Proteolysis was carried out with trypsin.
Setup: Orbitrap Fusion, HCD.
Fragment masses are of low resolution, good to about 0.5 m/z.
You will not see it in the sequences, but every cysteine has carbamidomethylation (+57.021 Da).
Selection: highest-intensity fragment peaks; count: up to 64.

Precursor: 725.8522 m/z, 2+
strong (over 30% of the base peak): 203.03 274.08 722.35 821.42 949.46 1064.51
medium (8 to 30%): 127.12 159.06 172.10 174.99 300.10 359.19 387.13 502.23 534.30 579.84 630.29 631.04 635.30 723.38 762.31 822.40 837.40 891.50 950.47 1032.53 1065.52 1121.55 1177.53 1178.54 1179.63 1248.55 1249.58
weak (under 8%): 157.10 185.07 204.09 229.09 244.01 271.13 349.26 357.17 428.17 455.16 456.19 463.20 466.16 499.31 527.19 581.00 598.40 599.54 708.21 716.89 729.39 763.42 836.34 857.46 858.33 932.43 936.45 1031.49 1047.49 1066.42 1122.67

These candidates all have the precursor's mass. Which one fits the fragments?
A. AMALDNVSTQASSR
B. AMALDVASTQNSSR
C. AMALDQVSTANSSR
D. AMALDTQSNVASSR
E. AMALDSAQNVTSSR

AMALDQVSTANSSR, listed as C.

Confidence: 0.99
Fragment assignments:
  157.10 y1-H2O
  174.99 a2 or y1
  185.07 b2-H2O
  203.03 b2
  274.08 b3
  349.26 y3
  359.19 a4
  387.13 b4
  463.20 y4
  502.23 b5
  534.30 y5
  630.29 b6
  635.30 y6
  716.89 precursor-H2O++
  722.35 y7
  723.38 y7 isotope
  729.39 b7
  821.42 y8
  822.40 y8 isotope
  932.43 y9-NH3
  949.46 y9
  950.47 y9 isotope
  1047.49 y10-NH3
  1064.51 y10
  1065.52 y10 isotope
  1177.53 y11
  1178.54 y11 isotope
  1248.55 y12
  1249.58 y12 isotope